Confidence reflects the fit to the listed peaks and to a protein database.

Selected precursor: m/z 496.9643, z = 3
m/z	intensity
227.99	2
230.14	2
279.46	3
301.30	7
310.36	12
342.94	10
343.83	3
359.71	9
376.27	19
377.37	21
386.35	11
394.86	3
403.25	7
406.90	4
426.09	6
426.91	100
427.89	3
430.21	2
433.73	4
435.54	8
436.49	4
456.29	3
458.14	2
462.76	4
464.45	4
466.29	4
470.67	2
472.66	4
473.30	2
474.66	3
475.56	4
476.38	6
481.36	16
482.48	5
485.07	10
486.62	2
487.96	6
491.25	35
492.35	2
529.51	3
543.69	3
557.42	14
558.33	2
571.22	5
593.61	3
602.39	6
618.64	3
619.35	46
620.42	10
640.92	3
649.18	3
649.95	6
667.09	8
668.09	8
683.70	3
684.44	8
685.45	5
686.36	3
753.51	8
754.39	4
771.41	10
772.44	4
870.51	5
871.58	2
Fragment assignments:
ion	m/z
y1	376.27
y2	491.25
y3	619.35
y3^2+	310.36
y4^2+	359.71
y5^2+	403.25
b1	301.30
b5	684.44
b5^2+	342.94
b6	771.41
b6^2+	386.35
b7	870.51
b9^2+	557.42
y2-H2O	473.30
b6-H2O^2+	377.37
b7-H2O^2+	426.91
y2 isotope	492.35
y3 isotope	620.42
b6 isotope	772.44
b7 isotope	871.58
Putative peptide: [TMT6plex]-AAQALSVQDK[TMT6plex]
Probability correct: 0.99
Could also be: none found
Elemental formula: C59[13C]8H115N15[15N]2O20 | Matched intensity: 63% | Protein's organism: Homo sapiens | Neutral mass: 1487.871 Da | Residues whose order the peaks leave open: A2-L5

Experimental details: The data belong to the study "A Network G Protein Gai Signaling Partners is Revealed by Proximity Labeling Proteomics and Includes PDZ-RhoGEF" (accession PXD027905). Material from Homo sapiens was analysed. The peptides result from digestion with trypsin. Fragmentation was carried out by CID, with Orbitrap Fusion as the instrument. Fragment masses are of low resolution, good to about 0.5 m/z.